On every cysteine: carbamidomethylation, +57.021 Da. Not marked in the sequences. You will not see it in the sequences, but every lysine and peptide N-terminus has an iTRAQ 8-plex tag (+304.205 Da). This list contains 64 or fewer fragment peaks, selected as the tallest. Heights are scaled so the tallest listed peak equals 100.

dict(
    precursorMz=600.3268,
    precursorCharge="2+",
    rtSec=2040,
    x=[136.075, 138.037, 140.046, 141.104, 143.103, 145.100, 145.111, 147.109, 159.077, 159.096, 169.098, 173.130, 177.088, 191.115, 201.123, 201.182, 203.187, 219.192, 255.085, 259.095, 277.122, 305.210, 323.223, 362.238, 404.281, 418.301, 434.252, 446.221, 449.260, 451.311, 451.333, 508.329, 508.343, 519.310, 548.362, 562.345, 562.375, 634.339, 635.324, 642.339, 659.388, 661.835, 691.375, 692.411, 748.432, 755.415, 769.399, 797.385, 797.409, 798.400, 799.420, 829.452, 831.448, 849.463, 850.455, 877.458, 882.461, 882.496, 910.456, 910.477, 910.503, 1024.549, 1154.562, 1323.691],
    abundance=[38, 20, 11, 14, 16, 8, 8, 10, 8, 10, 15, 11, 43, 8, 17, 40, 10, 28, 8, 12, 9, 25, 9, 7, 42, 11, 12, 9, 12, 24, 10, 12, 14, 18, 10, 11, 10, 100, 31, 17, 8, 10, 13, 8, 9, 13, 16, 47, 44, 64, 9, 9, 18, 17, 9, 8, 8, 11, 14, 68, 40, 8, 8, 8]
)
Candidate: VDDYLLSA (confidence 99%)
Modifications: only the fixed ones | Theoretical neutral mass: 1198.6388 Da | Error: +0.2 ppm | Matched intensity: 31% | Cleavages seen: 6 of 7 | From protein: Bet v I/Major latex protein domain-containing protein (Ahy_B03g062718, A0A444ZV23) | Protein positions: 148-155 | Species: Arachis hypogaea | Order taken from the database: S7-A8
Annotated peaks: Imm-Y = 136.075, y2-H2O = 159.077, y2 = 177.088, b1 = 404.281, b2 = 519.310, b3 = 634.339, b4 = 797.409, a5 = 882.496, b5 = 910.477

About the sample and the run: Derived from Arachis hypogaea. Digestion protease: trypsin. These spectra were measured on TripleTOF 5600.